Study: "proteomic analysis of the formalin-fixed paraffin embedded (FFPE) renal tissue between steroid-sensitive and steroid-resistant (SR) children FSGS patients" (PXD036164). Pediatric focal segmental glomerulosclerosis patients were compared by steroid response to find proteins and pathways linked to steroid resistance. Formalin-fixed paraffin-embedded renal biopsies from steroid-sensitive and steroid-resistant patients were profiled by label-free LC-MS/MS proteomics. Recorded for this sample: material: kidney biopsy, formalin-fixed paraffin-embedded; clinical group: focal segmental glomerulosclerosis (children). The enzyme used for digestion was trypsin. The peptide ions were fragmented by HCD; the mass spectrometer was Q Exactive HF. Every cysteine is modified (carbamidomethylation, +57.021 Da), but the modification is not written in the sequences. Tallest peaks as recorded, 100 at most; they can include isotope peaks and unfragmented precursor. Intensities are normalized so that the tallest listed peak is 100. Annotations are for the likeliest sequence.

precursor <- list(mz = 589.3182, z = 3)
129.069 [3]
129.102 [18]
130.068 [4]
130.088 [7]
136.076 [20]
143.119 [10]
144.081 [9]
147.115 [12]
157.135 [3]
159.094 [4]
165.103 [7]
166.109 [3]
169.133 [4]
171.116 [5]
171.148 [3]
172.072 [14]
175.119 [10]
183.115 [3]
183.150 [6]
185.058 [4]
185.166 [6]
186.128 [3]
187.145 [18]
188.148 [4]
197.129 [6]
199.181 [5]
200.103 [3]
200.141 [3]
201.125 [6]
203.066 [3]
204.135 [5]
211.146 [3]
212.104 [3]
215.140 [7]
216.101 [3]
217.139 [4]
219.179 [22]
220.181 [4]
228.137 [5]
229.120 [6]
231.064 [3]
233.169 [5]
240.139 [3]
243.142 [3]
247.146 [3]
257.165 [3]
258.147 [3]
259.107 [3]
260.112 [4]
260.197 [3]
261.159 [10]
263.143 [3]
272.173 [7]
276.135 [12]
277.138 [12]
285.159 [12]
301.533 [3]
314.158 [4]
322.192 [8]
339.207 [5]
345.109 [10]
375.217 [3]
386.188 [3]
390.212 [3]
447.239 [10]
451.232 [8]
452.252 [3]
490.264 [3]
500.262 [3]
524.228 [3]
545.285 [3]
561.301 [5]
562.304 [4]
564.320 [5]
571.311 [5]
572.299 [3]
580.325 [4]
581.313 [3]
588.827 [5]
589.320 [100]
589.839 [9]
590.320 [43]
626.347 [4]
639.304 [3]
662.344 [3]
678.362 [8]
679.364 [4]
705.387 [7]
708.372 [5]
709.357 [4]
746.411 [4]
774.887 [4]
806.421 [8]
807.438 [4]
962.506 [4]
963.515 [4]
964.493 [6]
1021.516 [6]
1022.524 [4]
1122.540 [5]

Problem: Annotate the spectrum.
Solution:
y1 +R: 175.12
y2 +F: 322.19
y3 +E: 451.23
y4 +I: 564.32
y5 +N: 678.36
y6 +Q: 806.42
y8 +SA: 964.49
y9 +G: 1021.52
y10 +T: 1122.54
b2 +GN: 172.07
b3 +L: 285.16
a3: 257.17
precursor^3: 589.32
y5+i: 679.36
y9+i: 1022.52

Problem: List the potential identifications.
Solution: GNLVFLTGSAQNIEFR
Match confidence: secure, 99%

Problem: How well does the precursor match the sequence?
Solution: The error is +9.6 ppm, given a calculated m/z of 589.3126.